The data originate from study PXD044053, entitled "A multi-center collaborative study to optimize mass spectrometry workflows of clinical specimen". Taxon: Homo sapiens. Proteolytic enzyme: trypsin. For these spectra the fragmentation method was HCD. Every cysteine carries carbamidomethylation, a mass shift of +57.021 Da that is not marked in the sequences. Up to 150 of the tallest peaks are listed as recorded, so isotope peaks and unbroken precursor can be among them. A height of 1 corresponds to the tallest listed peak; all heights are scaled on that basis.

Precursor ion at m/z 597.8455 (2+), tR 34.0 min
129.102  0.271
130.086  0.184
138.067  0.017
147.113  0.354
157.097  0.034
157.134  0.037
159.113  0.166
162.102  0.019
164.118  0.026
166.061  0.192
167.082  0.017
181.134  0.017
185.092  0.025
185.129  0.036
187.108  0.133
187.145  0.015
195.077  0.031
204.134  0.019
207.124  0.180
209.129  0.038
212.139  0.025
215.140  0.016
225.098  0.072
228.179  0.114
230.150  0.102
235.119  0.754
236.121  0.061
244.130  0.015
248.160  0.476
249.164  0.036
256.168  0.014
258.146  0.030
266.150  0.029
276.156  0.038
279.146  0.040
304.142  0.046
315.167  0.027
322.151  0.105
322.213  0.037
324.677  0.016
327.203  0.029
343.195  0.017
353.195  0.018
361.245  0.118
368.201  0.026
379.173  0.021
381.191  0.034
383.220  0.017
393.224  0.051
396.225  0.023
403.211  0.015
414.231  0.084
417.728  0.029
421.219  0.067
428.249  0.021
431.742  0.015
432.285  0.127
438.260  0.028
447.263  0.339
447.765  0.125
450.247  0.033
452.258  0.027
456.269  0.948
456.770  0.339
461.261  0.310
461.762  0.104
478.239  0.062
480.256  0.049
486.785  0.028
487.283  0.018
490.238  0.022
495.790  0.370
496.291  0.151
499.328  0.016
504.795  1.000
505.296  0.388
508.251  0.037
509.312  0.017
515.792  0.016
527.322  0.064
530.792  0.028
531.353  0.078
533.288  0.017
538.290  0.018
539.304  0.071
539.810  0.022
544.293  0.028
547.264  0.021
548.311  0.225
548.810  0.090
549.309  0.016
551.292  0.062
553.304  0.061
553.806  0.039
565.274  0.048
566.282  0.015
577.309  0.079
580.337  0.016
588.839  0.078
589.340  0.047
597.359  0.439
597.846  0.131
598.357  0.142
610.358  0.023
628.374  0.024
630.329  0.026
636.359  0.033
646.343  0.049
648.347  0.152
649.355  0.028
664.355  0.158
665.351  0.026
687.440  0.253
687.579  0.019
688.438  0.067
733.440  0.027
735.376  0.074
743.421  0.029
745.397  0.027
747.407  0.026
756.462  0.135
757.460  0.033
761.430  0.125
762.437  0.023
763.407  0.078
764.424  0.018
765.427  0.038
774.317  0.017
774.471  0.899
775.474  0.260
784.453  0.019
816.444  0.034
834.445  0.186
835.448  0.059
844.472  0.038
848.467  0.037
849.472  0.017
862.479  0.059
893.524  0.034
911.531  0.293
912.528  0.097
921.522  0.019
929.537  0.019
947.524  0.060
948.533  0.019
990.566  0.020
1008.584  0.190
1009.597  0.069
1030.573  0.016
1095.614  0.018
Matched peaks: y1-H2O (129.102) | y1-NH3 (130.086) | y1 (147.113) | int(GV) (157.097) | int(AL-CO) (157.134) | a2 (159.113) | int(SP-H2O) (167.082) | int(SP) (185.092) | int(AL) (185.129) | b2 (187.108) | int(LT-CO) (187.145) | int(PH-CO) (207.124) | int(LT) (215.140) | int(HS) (225.098) | y2-H2O (230.150) | int(PH) (235.119) | int(PH) iso1 (236.121) | int(SGV) (244.130) | y2 (248.160) | y2 iso1 (249.164) | a3 (256.168) | b3-H2O (266.150) | int(SPH-H2O) (304.142) | int(SPH) (322.151) | int(GVVA) (327.203) | int(SGVV) (343.195) | y3 (361.245) | int(PHSG) (379.173) | int(HSGV) (381.191) | a4 (393.224) | b4-H2O (403.211) | b9(2+) (417.728) | b4 (421.219) | y4 (432.285) | y9-H2O(2+) (447.263) | y9-H2O(2+) iso1 (447.765) | y9(2+) (456.269) | y9(2+) iso1 (456.770) | int(PHSGV) (478.239) | a5 (480.256) | b5-H2O (490.238) | y10-H2O(2+) (495.790) | y10-H2O(2+) iso1 (496.291) | y10(2+) (504.795) | y10(2+) iso1 (505.296) | b5 (508.251) | b11-H2O(2+) (515.792) | y5 (531.353) | y11-H2O(2+) (539.304) | y11-H2O(2+) iso1 (539.810) | b6-H2O (547.264) | y11(2+) (548.311) | y11(2+) iso1 (548.810) | y11(2+) iso2 (549.309) | b6 (565.274) | b6 iso1 (566.282) | int(PHSGVV) (577.309) | prec-H2O(2+) (588.839) | prec-H2O(2+) iso1 (589.340) | prec(2+) (597.846) | y7 (687.440) | y7 iso1 (688.438) | b8-H2O (745.397) | y8-H2O (756.462) | y8-H2O iso1 (757.460) | b8 (763.407) | y8 (774.471) | y8 iso1 (775.474) | b9-H2O (816.444) | b9 (834.445) | b9 iso1 (835.448) | y9-H2O (893.524) | y9 (911.531) | y9 iso1 (912.528) | b10 (947.524) | b10 iso1 (948.533) | y10-H2O (990.566) | y10 (1008.584) | b11-H2O (1030.573) | y11 (1095.614)
Rank 1: VSPHSGVVALTK (0.99)
Monoisotopic mass: 1193.6768 Da
Bonds covered: 11 of 11
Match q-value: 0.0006
Source protein: Isoform C of Fibulin-1 (FBLN1, P23142-4)
Organism: Homo sapiens
Neutral mass: 1193.676 Da
Residues the ladder does not order: none